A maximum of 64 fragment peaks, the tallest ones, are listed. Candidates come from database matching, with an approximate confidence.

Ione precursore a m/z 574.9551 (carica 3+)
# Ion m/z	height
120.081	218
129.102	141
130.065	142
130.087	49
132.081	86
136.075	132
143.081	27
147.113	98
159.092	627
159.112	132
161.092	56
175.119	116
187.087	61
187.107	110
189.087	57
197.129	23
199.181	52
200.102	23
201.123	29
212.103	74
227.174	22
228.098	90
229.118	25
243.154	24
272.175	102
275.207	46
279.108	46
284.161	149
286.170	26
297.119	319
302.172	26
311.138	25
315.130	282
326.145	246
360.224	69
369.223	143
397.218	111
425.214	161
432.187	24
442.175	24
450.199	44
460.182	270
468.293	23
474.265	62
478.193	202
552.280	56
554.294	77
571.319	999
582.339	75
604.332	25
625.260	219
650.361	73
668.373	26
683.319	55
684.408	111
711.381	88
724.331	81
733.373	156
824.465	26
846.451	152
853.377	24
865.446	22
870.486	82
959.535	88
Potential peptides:
1) (+26)-NSSYFVEWIPNNVK | probable
Modified residues: an acetaldehyde adduct on the N-terminus
Monoisotopic mass: 1721.8413 Da
Mass error: +1.2 ppm
Explained intensity: 66%
Bonds covered: 11 of 13
Precursor neutral mass: 1721.843 Da
Order not fixed by the main ion series: N1-S2, N12-V13
Fragment ions: y1 (147.113) | y3 (360.224) | y4 (474.265) | y5 (571.319) | y6 (684.408) | y7 (870.486) | b2 (228.098) | b3 (315.130) | b4 (478.193) | b5 (625.260) | b6 (724.331) | b7 (853.377) | y1-H2O (129.102) | y1-NH3 (130.087) | y5-NH3 (554.294) | b3-H2O (297.119) | b4-H2O (460.182) | a2 (200.102) | a4 (450.199) | int. VE-CO (201.123) | int. PN (212.103) | int. VE (229.118) | int. YF (311.138) | int. PNN (326.145) | int. PNNV (425.214) | Imm-F (120.081) | Imm-Y (136.075) | Imm-W (159.092)

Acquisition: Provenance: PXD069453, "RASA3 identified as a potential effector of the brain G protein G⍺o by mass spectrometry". Organism of origin: Mus musculus. The sample: material: whole brain lysate immunoprecipitate; treatment: control IgG IP; extract: gel plug in-gel tryptic digest. Enzyme: trypsin. The mass spectrometer was Q Exactive Plus.